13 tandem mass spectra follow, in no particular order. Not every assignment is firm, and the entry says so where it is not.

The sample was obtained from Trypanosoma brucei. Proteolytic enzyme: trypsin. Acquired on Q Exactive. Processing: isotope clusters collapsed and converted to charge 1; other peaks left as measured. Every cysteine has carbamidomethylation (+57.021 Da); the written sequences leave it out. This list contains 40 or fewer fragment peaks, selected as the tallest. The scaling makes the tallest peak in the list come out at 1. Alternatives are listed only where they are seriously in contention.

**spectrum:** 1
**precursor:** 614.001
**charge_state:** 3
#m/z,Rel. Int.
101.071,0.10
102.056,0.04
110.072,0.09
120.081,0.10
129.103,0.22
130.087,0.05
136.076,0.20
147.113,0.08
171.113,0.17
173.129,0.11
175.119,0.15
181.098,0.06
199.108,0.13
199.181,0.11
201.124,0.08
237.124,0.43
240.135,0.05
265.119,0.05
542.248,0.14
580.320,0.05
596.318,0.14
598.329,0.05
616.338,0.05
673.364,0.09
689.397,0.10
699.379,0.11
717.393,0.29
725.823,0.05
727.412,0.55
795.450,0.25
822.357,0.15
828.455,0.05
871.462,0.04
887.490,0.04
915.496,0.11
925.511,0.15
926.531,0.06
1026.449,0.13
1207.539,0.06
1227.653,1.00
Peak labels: y1 (147.113), y7 (727.412), y8 (828.455), y9 (925.511), b6 (616.338), b7 (717.393), b9 (915.496), y1-H2O (129.103), y1-NH3 (130.087), b6-H2O (598.329), b7-H2O (699.379), a7 (689.397), a9 (887.490), Q immonium (101.071)
Putative peptide: RVTGTTTPTPTPGAQVQK [very likely, 90%]
Theoretical neutral mass: 1838.9850 Da
Explained intensity: 33%
Cleavages seen: 6 of 17
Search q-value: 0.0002

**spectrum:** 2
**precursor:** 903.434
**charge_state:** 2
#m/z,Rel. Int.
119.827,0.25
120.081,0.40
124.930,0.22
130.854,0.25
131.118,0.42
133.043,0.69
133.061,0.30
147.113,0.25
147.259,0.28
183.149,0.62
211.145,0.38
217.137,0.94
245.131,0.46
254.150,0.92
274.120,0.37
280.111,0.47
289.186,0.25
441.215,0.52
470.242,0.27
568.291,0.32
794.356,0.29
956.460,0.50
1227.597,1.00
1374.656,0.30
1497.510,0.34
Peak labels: y1 (147.113), y3 (441.215), y7 (956.460), y10 (1227.597), y11 (1374.656), b3-H2O (254.150), F immonium (120.081), C(cam) immonium (133.043)
Putative peptide: GTLCFGTIDTWLMYK [very likely, 90%]
Theoretical neutral mass: 1804.8528 Da
Explained intensity: 42%
Cleavages seen: 5 of 14
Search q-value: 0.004

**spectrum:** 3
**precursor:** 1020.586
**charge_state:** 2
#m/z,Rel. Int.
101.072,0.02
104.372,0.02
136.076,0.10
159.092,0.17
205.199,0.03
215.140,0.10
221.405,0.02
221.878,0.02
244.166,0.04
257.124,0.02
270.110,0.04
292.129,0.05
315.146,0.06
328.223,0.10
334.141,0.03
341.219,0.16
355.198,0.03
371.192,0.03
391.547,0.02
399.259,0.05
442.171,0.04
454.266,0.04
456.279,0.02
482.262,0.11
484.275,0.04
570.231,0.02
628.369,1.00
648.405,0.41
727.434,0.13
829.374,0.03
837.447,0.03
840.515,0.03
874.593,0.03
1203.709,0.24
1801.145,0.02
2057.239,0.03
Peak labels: y2 (244.166), y3 (341.219), y6 (648.405), y8 (874.593), y11 (1203.709), b2 (215.140), b3 (328.223), b4 (399.259), b7 (837.447), Q immonium (101.072), Y immonium (136.076)
Putative peptide: TLLAYQFPTMIIPPLPPK [very likely, 90%]
Theoretical neutral mass: 2039.1529 Da
Explained intensity: 38%
Cleavages seen: 8 of 17
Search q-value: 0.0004

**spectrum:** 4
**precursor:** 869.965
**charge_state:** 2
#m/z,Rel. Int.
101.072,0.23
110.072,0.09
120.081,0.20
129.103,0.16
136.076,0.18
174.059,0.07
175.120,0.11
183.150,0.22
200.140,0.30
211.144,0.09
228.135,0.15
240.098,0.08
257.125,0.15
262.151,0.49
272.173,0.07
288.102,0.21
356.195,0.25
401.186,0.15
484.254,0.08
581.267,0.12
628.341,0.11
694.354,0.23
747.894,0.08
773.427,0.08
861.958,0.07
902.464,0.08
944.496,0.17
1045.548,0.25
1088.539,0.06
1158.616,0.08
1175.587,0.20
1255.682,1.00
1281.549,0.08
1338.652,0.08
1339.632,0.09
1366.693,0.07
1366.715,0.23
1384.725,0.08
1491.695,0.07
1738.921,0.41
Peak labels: y1 (175.120), y2 (262.151), y5 (581.267), y6 (694.354), y8 (944.496), y9 (1045.548), y11 (1255.682), y11²⁺ (628.341), b2 (228.135), b3 (356.195), b4 (484.254), y12-NH3 (1366.715), y13-NH3²⁺ (747.894), a2 (200.140), prec (1738.921), internal PI-CO (183.150), internal PI (211.144), internal QQ (257.125), Q immonium (101.072), H immonium (110.072), F immonium (120.081)
Putative peptide: NLQQPITHILGFDSR [near certain, 99%]
Theoretical neutral mass: 1737.9162 Da
Explained intensity: 72%
Cleavages seen: 9 of 14
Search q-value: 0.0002

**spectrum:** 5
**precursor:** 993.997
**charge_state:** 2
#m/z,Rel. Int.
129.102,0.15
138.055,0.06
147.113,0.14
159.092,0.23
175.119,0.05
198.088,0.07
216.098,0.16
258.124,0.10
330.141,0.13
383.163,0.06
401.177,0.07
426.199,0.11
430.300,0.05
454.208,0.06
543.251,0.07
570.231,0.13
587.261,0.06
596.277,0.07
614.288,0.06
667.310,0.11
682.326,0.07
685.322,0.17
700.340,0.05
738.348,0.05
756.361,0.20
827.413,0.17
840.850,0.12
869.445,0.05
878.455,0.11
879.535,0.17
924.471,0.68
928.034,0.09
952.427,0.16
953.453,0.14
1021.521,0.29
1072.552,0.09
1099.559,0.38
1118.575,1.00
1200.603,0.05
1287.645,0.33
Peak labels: y1 (147.113), y4 (430.300), y10 (1099.559), y11 (1200.603), y12 (1287.645), b2 (258.124), b5 (587.261), b6 (700.340), y1-H2O (129.102), b5-NH3 (570.231), b6-H2O (682.326), internal SQN (330.141), internal ASQN (401.177), internal PQEA (426.199), W immonium (159.092)
Putative peptide: WASQNISTPQEAEDLAVK [very likely, 90%]
Theoretical neutral mass: 1985.9694 Da
Explained intensity: 32%
Cleavages seen: 7 of 17
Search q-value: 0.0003

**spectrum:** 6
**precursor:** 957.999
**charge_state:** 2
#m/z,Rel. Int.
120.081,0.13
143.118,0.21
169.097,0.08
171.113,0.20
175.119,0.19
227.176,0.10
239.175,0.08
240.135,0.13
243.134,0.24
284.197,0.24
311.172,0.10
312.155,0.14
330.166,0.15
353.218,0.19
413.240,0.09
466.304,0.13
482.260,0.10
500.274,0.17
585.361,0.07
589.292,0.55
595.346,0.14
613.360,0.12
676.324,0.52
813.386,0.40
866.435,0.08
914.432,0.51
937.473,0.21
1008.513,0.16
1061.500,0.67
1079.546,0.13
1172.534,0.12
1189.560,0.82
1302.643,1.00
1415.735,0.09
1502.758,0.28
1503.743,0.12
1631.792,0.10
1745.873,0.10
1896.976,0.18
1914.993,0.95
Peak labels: y1 (175.119), y4 (589.292), y5 (676.324), y6 (813.386), y7 (914.432), y8 (1061.500), y9 (1189.560), y10 (1302.643), y11 (1415.735), y12 (1502.758), y13 (1631.792), b2 (171.113), b3 (284.197), b4 (413.240), b5 (500.274), b6 (613.360), y9-NH3 (1172.534), b5-H2O (482.260), b6-H2O (595.346), a2 (143.118), a6 (585.361), prec (1914.993), internal IL (227.176), internal LE (243.134), internal LES-H2O (312.155), internal LES (330.166), F immonium (120.081)
Putative peptide: GILESILQFTHSPMWR [near certain, 99%]
Theoretical neutral mass: 1913.9822 Da
Explained intensity: 83%
Cleavages seen: 12 of 15
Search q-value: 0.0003

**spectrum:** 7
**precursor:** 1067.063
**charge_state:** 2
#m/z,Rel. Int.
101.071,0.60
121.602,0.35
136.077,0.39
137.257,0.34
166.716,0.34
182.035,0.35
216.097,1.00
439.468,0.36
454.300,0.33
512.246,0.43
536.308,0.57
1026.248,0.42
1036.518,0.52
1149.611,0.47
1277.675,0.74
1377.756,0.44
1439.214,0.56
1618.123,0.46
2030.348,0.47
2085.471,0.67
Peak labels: y4 (536.308), y9 (1036.518), y10 (1149.611), y11 (1277.675), b2 (216.097), b5-H2O (512.246), Q immonium (101.071)
Putative peptide: SQQSVLNVQLSNAVEELFK [very likely, 90%]
Theoretical neutral mass: 2132.1113 Da
Explained intensity: 44%
Cleavages seen: 5 of 18
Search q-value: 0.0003

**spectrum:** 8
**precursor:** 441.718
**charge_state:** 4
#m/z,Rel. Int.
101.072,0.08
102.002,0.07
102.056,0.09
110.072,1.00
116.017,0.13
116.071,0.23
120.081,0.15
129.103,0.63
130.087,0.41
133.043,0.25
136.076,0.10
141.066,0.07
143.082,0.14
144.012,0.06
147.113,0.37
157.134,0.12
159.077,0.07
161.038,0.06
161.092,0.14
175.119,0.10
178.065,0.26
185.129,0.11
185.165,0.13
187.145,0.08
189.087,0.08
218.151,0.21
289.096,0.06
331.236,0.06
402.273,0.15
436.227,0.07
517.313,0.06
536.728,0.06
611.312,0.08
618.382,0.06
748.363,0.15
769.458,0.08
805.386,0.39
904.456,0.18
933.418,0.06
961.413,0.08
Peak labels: y1 (147.113), y2 (218.151), y3 (331.236), y4 (402.273), b2 (289.096), y1-H2O (129.103), y1-NH3 (130.087), a1 (133.043), Q immonium (101.072), E immonium (102.056), H immonium (110.072)
Putative peptide: CQGESDHAINHLAIAK [very likely, 90%]
Theoretical neutral mass: 1762.8421 Da
Explained intensity: 50%
Cleavages seen: 5 of 15
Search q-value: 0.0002

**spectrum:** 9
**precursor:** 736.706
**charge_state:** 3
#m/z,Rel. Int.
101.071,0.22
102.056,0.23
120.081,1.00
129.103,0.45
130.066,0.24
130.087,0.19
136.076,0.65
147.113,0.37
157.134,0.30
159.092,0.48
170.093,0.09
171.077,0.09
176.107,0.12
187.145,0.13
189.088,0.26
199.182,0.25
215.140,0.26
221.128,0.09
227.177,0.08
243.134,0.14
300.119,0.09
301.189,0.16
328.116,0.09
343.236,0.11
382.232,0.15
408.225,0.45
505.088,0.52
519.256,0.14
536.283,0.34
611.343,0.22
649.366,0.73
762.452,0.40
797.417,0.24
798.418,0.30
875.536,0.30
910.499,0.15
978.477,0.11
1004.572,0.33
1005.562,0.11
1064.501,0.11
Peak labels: y1 (147.113), y3 (408.225), y4 (536.283), y5 (649.366), y6 (762.452), y7 (875.536), y8 (1004.572), b2 (189.088), y1-H2O (129.103), y1-NH3 (130.087), y4-NH3 (519.256), b2-H2O (171.077), b3-H2O (300.119), internal TI-CO (187.145), internal LL-CO (199.182), internal TI (215.140), internal LL (227.177), internal IE (243.134), Q immonium (101.071), E immonium (102.056), F immonium (120.081)
Putative peptide: STEGGGGTVDETIELLLQNFK [very likely, 90%]
Theoretical neutral mass: 2207.0958 Da
Explained intensity: 60%
Cleavages seen: 8 of 20
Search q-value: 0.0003

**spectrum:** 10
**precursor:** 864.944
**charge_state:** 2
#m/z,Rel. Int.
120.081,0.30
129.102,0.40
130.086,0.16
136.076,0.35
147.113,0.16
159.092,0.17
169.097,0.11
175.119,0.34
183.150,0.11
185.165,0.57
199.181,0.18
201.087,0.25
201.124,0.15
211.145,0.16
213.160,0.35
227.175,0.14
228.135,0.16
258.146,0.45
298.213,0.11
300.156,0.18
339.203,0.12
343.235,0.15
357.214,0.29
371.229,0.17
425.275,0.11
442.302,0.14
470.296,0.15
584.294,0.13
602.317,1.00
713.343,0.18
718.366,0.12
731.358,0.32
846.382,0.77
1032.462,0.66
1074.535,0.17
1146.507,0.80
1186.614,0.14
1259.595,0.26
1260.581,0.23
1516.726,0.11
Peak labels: y1 (147.113), y5 (602.317), y6 (731.358), y7 (846.382), y8 (1032.462), y9 (1146.507), y10 (1259.595), y13 (1516.726), b2 (213.160), b4 (357.214), b5 (470.296), y1-H2O (129.102), y1-NH3 (130.086), y2-H2O (258.146), y6-H2O (713.343), b4-H2O (339.203), a2 (185.165), a5 (442.302), internal LL-CO (199.181), internal LS (201.124), internal LL (227.175), internal LN (228.135), internal LSGL (371.229), W immonium (159.092)
Putative peptide: VLSGLLNWDEPTQEK [near certain, 99%]
Theoretical neutral mass: 1727.8730 Da
Explained intensity: 73%
Cleavages seen: 9 of 14
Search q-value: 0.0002

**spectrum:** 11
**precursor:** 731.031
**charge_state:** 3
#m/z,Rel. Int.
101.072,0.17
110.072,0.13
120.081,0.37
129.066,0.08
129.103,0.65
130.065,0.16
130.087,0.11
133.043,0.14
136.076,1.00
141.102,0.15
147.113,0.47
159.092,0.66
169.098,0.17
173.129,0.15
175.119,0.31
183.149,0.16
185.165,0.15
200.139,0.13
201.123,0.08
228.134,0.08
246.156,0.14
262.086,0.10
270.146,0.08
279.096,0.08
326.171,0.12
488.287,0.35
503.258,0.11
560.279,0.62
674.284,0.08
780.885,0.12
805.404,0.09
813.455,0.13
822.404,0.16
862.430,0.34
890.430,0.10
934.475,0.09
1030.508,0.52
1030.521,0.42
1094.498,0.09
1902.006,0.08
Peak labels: y1 (147.113), y6 (805.404), y7 (862.430), y9 (1030.521), b4 (488.287), b7 (813.455), y1-H2O (129.103), y1-NH3 (130.087), internal PID (326.171), internal PIDTCS (674.284), C(cam) immonium (133.043), Y immonium (136.076), W immonium (159.092)
Putative peptide: KPYVPIDTCSPAGTWIEEK [very likely, 90%]
Theoretical neutral mass: 2190.0667 Da
Explained intensity: 50%
Cleavages seen: 6 of 18
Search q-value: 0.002

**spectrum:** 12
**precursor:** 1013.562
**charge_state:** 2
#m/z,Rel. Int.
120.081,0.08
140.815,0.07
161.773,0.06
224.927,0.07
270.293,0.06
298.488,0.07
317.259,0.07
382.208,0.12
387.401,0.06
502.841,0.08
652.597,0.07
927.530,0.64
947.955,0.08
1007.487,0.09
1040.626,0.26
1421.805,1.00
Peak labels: y8 (927.530), y9 (1040.626), y13 (1421.805), internal GVPQ (382.208), F immonium (120.081)
Putative peptide: DFSVGVPQGVLPPFIIGQR [toss-up, 60%]; something else [toss-up, 40%]

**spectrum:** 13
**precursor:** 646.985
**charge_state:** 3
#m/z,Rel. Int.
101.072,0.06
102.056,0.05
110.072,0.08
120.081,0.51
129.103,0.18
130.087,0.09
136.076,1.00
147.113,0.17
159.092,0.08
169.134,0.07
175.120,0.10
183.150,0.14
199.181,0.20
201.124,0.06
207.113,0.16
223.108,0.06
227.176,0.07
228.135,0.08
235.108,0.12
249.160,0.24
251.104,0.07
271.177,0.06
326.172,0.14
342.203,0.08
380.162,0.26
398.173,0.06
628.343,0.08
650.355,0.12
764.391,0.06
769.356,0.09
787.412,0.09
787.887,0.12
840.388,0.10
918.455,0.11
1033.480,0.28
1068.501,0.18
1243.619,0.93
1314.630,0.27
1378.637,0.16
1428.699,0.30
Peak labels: y1 (147.113), y5 (650.355), y6 (787.412), y7 (918.455), y8 (1033.480), y10 (1243.619), y13 (1428.699), b2 (235.108), b3 (398.173), b15²⁺ (840.388), y1-H2O (129.103), y1-NH3 (130.087), b3-H2O (380.162), a2 (207.113), internal SY-CO (223.108), internal NI (228.135), internal SY (251.104), internal PID (326.172), E immonium (102.056), H immonium (110.072), F immonium (120.081), Y immonium (136.076)
Putative peptide: FSYIGGAPIDMHFENIK [near certain, 99%]
Theoretical neutral mass: 1937.9346 Da
Explained intensity: 70%
Cleavages seen: 10 of 16
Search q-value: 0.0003